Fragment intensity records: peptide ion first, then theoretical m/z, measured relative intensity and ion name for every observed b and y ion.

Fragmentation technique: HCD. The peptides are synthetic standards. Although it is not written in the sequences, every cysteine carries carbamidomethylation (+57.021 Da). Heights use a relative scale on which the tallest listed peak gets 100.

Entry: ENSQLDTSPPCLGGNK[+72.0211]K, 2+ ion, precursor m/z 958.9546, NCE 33
147.113 58 y1+
244.093 40 b2+
331.125 19 b3+
347.229 23 y2+
459.183 28 b4+
518.293 43 y4+
575.315 100 y5+
688.399 58 y6+

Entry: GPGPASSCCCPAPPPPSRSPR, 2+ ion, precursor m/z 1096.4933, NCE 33
155.081 17 b2+
175.119 100 y1+
212.103 27 b3+
272.172 42 y2+
380.193 75 b5+

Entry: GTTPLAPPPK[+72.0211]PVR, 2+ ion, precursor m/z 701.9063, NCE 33
159.076 1 b2+
175.119 7 y1+
260.124 1 b3+
274.187 1 y2+
357.177 1 b4+
371.240 2 y3+
383.235 10 y6++
431.761 24 y7++
467.279 1 y8++
470.261 1 b5+
541.298 2 b6+
572.348 1 y10++
668.409 6 y5+
765.462 13 y6+
862.515 100 y7+
933.552 18 y8+
1046.636 4 y9+
1143.688 9 y10+

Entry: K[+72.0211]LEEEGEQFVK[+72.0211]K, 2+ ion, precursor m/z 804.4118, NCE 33
147.113 35 y1+
314.207 57 b2+
347.229 92 y2+
443.250 59 b3+
446.297 36 y3+
572.293 9 b4+
593.366 29 y4+
721.424 18 y5+
887.399 10 b7+
907.488 48 y7+
1036.531 34 y8+
1165.573 49 y9+
1261.595 10 b10+
1294.616 100 y10+
1407.700 27 y11+

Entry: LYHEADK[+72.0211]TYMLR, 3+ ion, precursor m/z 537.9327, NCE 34
175.119 46 y1+
210.125 1 y3++
277.155 4 b2+
288.203 36 y2+
291.657 3 y4++
414.214 25 b3+
419.243 73 y3+
465.222 3 b7++
515.746 4 b8++
543.256 18 b4+
582.307 100 y4+
614.293 18 b5+
668.322 4 y10++
683.354 66 y5+
729.320 23 b6+
929.436 12 b7+
1030.484 3 b8+
1069.535 3 y8+
1198.577 2 y9+